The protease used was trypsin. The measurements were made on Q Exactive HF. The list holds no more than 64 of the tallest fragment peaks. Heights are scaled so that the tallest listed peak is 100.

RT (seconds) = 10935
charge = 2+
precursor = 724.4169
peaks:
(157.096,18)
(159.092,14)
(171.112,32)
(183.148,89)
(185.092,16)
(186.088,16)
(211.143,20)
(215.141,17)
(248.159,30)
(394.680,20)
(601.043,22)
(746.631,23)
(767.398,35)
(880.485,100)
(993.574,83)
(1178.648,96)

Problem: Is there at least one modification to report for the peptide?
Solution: The answer is no.

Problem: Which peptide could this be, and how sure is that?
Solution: GLVGQIISRFETK (99%)

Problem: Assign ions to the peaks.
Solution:
| m/z | ion |
|---|---|
| 248.16 | y2 +TK |
| 767.40 | y6 |
| 880.49 | y7 +I |
| 993.57 | y8 +I |
| 1178.65 | y10 +GQ |
| 171.11 | b2 +GL |
| 157.10 | int(VG) |
| 186.09 | int(GQ) |

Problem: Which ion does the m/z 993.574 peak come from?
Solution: Assignment for m/z 993.574: y8, i.e. the last 8 residues (IISRFETK), charge 1+.

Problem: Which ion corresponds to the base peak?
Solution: The ion at m/z 880.485 is y7, corresponding to the last 7 residues (ISRFETK), charge 1+.